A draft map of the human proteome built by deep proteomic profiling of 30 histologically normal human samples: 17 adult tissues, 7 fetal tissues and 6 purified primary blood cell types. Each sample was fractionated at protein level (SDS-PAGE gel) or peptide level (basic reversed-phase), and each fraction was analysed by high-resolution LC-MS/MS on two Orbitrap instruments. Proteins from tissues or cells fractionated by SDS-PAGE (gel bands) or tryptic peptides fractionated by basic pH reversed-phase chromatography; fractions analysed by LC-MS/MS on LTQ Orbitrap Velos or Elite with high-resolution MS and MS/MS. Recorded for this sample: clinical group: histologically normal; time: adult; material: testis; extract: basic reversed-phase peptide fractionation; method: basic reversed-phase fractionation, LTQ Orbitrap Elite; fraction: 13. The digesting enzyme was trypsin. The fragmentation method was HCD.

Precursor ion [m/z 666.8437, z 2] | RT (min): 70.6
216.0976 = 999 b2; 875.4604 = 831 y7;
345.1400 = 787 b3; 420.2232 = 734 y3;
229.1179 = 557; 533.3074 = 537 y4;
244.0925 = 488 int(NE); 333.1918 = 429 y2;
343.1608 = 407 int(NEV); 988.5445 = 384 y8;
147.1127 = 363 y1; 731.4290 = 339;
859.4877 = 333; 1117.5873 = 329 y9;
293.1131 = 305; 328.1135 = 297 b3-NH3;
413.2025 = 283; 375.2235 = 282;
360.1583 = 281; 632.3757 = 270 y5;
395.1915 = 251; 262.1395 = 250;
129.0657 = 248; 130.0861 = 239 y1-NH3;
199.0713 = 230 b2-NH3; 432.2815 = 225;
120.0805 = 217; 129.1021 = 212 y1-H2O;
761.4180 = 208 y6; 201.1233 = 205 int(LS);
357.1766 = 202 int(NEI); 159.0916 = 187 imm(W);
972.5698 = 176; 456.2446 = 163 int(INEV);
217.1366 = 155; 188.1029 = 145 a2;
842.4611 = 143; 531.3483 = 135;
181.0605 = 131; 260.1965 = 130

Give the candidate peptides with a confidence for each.
- TNEINEVLSWK: 0.99
Probable co-eluting peptide: IDMLQAEVTALK/2 at m/z 666.37, with 229.1179 [b2], 260.1965 [y2], 360.1583 [b3], 432.2815 [y4], 531.3483 [y5], 731.4290 [y7], 859.4877 [y8], 972.5698 [y9]